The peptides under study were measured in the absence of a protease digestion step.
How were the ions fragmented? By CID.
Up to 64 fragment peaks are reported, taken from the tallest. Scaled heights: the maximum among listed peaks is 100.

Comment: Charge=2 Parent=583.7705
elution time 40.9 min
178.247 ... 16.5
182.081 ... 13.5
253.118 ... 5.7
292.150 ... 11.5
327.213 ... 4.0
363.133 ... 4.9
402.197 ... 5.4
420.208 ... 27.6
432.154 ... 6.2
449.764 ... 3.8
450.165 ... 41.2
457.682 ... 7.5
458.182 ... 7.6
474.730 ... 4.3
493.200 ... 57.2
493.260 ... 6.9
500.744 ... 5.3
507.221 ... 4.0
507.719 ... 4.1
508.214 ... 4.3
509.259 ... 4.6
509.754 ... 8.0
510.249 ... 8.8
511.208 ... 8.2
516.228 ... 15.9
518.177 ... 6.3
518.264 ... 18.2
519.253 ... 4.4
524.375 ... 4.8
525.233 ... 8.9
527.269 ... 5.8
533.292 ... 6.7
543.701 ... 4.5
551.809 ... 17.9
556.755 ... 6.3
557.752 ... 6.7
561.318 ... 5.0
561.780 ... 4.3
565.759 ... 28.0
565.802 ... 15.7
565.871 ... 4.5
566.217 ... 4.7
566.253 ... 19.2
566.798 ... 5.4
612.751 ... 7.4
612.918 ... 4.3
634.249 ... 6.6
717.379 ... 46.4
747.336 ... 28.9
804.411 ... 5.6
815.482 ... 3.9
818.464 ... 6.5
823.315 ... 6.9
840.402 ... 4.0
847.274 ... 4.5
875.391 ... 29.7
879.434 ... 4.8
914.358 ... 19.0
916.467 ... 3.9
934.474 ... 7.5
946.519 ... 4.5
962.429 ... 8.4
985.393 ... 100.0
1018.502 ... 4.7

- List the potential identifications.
  SM[Oxidation]QSPSLQSSV
Confidence: firm, 99%

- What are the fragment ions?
  292.150: y3, 363.133: b3, 402.197: y4-H2O, 420.208: y4, 432.154: b4-H2O, 450.165: b4, 533.292: y5, 634.249: b6, 717.379: y7, 747.336: b7, 804.411: y8, 875.391: b8, 962.429: b9

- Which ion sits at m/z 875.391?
  It is b8 at m/z 875.391: the first 8 residues (SMQSPSLQ), charge 1+.